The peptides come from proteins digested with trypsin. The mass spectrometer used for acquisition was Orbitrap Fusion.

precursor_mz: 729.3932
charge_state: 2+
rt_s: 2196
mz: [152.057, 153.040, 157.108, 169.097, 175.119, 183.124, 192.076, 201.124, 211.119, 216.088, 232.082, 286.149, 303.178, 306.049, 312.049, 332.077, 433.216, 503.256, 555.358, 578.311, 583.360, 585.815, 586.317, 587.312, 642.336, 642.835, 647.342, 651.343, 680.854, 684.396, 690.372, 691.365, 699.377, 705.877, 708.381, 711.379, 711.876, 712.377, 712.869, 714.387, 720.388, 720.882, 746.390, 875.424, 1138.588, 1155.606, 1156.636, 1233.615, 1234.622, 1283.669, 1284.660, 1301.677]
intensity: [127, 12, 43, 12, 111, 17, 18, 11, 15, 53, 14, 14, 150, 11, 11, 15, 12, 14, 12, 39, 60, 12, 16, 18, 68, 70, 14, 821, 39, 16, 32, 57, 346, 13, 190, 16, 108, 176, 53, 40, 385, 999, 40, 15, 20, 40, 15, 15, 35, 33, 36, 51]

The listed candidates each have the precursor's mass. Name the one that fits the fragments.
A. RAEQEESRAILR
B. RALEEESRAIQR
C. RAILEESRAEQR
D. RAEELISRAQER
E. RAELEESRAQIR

C

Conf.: 0.99
Fragment assignments:
  157.108 y1-18
  175.119 y1
  211.119 b2-17
  286.149 y2-17
  303.178 y2
  503.256 y4
  555.358 a5
  578.311 b10^2+
  583.360 b5
  642.336 b11^2+
  642.835 y11-17^2+
  651.343 y11^2+
  720.388 prec-18^2+
  720.882 prec-17^2+
  746.390 y6
  875.424 y7
  1138.588 b10-17
  1155.606 b10
  1283.669 b11
  1284.660 y11-17
  1301.677 y11